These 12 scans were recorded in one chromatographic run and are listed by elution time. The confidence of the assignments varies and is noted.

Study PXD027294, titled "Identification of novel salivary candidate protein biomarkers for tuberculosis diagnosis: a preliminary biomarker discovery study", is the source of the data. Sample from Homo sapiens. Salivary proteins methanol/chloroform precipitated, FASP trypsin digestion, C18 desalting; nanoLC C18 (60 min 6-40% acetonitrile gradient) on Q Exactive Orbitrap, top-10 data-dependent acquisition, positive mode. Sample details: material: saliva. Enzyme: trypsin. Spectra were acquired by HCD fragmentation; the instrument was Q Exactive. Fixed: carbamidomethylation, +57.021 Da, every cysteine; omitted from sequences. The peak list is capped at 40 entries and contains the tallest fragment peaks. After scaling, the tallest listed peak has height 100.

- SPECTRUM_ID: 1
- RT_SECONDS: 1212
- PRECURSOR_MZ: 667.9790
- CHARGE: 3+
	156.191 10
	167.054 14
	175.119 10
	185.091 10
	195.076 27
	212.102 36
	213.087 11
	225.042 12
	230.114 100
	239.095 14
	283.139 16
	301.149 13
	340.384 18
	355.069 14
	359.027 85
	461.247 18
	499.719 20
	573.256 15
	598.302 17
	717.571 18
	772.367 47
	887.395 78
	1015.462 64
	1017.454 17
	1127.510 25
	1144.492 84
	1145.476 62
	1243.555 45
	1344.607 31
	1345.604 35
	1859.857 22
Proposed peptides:
1. TQAGATQTVEQDSSHQTGR, probability 99%
Explained intensity: 63% | Residues whose order the peaks leave open: T1-Q2, G4-Q7, Q16-G18
Ions assigned: b2 230.11; y10 1144.49; y8 887.40; y9 1015.46; y7 772.37; y11 1243.56; b2-H2O 212.10; y12 M+1 1345.60; y12 1344.61; y9-NH3^2 499.72; y4 461.25; y5 598.30; b3-H2O 283.14; b3 301.15; b2-NH3 213.09; y1 175.12

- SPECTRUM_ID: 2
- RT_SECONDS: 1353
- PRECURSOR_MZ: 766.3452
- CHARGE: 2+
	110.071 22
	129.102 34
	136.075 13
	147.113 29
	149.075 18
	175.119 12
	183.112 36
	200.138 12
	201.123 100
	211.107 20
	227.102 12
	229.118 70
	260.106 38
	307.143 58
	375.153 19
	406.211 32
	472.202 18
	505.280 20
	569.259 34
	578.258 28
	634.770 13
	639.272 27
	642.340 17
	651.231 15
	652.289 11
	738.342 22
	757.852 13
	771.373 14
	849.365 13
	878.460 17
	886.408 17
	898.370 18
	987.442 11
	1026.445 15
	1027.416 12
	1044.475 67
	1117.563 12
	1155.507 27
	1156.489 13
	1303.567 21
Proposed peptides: no reliable match

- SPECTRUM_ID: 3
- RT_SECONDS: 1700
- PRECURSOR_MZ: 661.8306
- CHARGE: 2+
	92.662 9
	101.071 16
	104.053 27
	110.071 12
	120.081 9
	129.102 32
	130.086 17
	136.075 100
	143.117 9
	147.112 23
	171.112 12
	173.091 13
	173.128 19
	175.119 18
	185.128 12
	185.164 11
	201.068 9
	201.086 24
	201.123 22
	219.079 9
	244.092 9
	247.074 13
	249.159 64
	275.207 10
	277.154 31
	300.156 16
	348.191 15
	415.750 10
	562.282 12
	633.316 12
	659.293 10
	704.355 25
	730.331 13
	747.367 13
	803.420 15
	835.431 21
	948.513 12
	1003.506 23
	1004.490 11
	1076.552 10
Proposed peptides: none found

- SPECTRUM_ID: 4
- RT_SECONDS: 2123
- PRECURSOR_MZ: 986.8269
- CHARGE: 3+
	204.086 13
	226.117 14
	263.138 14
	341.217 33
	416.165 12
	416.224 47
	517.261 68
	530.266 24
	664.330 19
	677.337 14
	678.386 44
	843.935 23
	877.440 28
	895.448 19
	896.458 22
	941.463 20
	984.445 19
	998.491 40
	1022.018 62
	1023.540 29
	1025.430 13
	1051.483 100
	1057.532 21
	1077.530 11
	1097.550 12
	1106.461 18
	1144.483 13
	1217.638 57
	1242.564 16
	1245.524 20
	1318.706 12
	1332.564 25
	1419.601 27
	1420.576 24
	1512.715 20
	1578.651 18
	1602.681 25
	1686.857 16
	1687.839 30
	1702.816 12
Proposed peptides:
1. SVATEERAAPSTAPAEATPPKPGEAEAPPK picked at isotope +1, probability 90%
Explained intensity: 30% | Residues whose order the peaks leave open: S1-A8, P10-A13, P14-A17, P22-A27, P28-K30
Ions assigned: y21^2 1022.02; y12 1217.64; y3 341.22; y10 1023.54; y9-H2O 877.44; y17^2 843.94; y9 M+1 896.46; y22^2 1057.53; y9 895.45; y17 1686.86; y13 1318.71

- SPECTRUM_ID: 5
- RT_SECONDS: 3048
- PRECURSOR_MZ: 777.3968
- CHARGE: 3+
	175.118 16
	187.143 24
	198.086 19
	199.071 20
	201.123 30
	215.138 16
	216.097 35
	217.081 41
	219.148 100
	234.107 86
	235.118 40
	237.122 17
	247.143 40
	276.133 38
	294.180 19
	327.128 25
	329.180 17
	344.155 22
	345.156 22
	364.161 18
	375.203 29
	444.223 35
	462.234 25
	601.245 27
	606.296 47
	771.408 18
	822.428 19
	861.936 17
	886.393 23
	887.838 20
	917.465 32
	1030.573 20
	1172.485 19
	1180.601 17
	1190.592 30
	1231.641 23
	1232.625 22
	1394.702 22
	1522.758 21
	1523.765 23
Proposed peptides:
1. VFQSLPHENKPLTLSNYQTN, probability 90%
Explained intensity: 45% | Residues whose order the peaks leave open: V1-F2, L5-K10, P11-Q18, T19-N20
Ions assigned: a2 219.15; y2 234.11; int PHENK 606.30; y2-NH3 217.08; b2 247.14; b4-H2O 444.22; y2-H2O 216.10; b3 375.20; b4 462.23; y3-H2O 344.16; int PHE 364.16; b10 1180.60; int QSL 329.18

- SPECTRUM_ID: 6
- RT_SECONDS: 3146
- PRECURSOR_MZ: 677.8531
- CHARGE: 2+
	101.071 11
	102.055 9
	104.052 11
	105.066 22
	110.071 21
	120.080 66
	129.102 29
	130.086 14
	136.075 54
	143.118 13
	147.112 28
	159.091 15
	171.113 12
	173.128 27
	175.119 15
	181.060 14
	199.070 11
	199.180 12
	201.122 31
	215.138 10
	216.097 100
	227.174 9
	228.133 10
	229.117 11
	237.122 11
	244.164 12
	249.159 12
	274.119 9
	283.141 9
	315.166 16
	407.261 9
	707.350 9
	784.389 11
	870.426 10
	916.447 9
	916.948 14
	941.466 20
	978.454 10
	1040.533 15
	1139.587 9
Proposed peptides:
1. SQVVAGT[+27.9949]NYFIK, probability 85%
Explained intensity: 58% | Residues whose order the peaks leave open: S1-Q2, G6-Y9, F10-I11
Ions assigned: b2 216.10; F immonium 120.08; Y immonium 136.08; y1-H2O 129.10; y1 147.11; y8 941.47; b3 315.17; y9 1040.53; y1-NH3 130.09; int VA-CO 143.12; int VA 171.11; Q immonium 101.07; b2-NH3 199.07; y7 870.43; int QV 228.13; y3 407.26; y10 1139.59

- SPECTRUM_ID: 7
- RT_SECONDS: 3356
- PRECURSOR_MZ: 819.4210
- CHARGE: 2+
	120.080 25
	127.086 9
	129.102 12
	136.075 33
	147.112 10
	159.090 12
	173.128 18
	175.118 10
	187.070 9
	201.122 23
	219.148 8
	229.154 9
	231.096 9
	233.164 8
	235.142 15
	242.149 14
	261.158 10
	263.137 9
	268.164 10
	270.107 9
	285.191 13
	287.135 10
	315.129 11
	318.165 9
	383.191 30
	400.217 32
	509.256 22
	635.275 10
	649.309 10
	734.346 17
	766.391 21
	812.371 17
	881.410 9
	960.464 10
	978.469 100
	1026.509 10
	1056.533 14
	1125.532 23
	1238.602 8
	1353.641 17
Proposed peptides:
1. IK[+43.0058]DLFPDGSISSSTK, probability 85%
Explained intensity: 65% | Residues whose order the peaks leave open: I1-K2, G8-I10, S11-T14
Ions assigned: y10 978.47; b3 400.22; b3-NH3 383.19; F immonium 120.08; y11 1125.53; int SI 201.12; y5 509.26; y8 766.39; int SI-CO 173.13; y13 1353.64; b2 285.19; y1-H2O 129.10; y10-H2O 960.46; int K[+43.0058]D 287.14; b2-NH3 268.16; y1 147.11; int LF 261.16; int PDG 270.11; y9 881.41; y3-NH3 318.17; y12 1238.60; int LF-CO 233.16

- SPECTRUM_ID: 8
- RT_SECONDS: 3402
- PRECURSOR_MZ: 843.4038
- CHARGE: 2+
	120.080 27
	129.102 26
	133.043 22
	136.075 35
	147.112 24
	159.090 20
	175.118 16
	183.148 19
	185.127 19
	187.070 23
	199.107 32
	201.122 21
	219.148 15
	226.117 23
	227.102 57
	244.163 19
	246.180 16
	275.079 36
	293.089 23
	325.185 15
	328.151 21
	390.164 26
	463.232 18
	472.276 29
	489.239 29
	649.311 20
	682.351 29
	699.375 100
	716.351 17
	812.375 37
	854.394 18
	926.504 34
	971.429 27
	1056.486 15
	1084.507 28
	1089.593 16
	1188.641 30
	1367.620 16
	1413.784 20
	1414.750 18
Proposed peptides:
1. GGCITLISSEGYVS[+27.9949]SK, probability 10%
2. GGCITLISSEGYVSS[+27.9949]K, probability 10%
3. GGCITLIS[+27.9949]SEGYVSSK, probability 10%
4. GGCITLISS[+27.9949]EGYVSSK, probability 10%
Ions assigned, taking the likeliest candidate: b3 275.08; Y immonium 136.08; y10 1084.51; y9 971.43; y1-H2O 129.10; y1 147.11; C(cam) immonium 133.04

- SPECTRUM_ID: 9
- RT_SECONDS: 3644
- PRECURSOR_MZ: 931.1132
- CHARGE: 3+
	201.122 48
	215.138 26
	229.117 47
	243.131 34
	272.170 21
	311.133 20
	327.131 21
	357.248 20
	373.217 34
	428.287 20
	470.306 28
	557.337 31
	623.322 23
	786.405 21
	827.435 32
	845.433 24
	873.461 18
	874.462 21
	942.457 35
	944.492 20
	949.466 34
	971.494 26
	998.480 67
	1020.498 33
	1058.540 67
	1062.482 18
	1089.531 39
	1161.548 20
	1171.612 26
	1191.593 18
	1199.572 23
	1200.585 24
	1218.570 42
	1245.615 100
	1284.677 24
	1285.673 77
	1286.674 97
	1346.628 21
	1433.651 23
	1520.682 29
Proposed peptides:
1. QAQVTLIDATTCN[+0.9840]EPQAYNDAITPR, probability 35%
2. QAQVTLIDATTCNEPQAYNDAITPR picked at isotope +1, probability 30%
3. QAQ[+0.9840]VTLIDATTCNEPQAYNDAITPR, probability 10%
4. Q[+0.9840]AQVTLIDATTCNEPQAYNDAITPR, probability 10%
Ions assigned, taking the likeliest candidate: y11 1245.62; y3 373.22; y8 949.47; y9 1020.50; y5 557.34; y2 272.17; y7 786.41; b3-NH3 311.13

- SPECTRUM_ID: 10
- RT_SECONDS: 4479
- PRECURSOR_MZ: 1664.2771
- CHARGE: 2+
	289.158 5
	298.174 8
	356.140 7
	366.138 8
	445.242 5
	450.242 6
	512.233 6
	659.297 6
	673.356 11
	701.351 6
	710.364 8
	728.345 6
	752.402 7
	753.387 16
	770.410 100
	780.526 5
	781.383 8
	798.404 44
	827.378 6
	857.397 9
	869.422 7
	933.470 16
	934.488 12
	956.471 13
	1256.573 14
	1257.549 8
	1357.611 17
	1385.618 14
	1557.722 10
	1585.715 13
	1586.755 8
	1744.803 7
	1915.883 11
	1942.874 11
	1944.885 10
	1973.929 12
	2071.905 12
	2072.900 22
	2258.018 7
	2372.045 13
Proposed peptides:
1. SPIFGPEEVNSVEGNSVS[+27.9949]ITCYYPPTSVNR, probability 25%
2. SPIFGPEEVNSVEGNS[+27.9949]VSITCYYPPTSVNR, probability 10%
Ions assigned, taking the likeliest candidate: y7 770.41; y18 M+1 2072.90; y11 1357.61; y7-NH3 753.39; y8 933.47; y10 1256.57; y21 2372.05; y13 1585.72; b9 956.47; y18 2071.91; y6 673.36; y17 1942.87; b8 857.40; b3 298.17; y20 2258.02; y7-H2O 752.40; int PEE 356.14; b7 728.35; b4 445.24; y2 289.16

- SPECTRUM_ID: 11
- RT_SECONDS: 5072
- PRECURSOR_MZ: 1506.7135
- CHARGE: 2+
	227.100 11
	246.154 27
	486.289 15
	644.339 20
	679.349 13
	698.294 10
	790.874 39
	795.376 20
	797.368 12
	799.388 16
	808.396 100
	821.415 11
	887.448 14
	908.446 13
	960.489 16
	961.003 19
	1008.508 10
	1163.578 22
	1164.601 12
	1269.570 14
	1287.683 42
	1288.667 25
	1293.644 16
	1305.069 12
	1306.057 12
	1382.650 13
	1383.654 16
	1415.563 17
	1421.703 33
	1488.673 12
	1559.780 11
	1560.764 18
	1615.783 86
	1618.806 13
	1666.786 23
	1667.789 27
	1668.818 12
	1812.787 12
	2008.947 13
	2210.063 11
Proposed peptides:
1. AENYPEVSIDQVGQ[+0.9840]VLTCSLETGLTCK, probability 45%
2. AEN[+0.9840]YPEVSIDQVGQVLTCSLETGLTCK, probability 20%
3. AENYPEVSIDQ[+0.9840]VGQVLTCSLETGLTCK, probability 10%
Ions assigned, taking the likeliest candidate: y7 808.40; y15 1667.79; y12 M+1 1383.65; y11 1269.57; y12 1382.65; y6 679.35; y14-NH3^2 797.37; y20 2210.06; y9 1008.51

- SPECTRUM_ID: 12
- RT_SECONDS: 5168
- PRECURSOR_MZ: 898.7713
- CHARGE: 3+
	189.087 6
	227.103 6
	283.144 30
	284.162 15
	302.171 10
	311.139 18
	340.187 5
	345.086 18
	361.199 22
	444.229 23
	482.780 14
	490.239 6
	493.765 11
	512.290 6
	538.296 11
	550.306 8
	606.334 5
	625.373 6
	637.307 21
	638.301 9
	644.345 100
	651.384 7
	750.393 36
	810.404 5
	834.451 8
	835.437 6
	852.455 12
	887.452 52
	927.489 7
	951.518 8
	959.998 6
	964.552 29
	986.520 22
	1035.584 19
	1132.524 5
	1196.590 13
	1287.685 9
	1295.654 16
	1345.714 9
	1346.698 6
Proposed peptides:
1. WAQYSSNTQQGRTSIVHLFEWR, probability 90%
Explained intensity: 54% | Residues whose order the peaks leave open: W1-R12, T13-S14, W21-R22
Ions assigned: y10^2 644.35; y6 887.45; y5 750.39; y6^2 444.23; y7 986.52; y2 361.20; y4 637.31; int TSI-H2O 284.16; y7^2 493.77; int TSI 302.17; y10 1287.69; y8^2 550.31; y3 490.24; int TS 189.09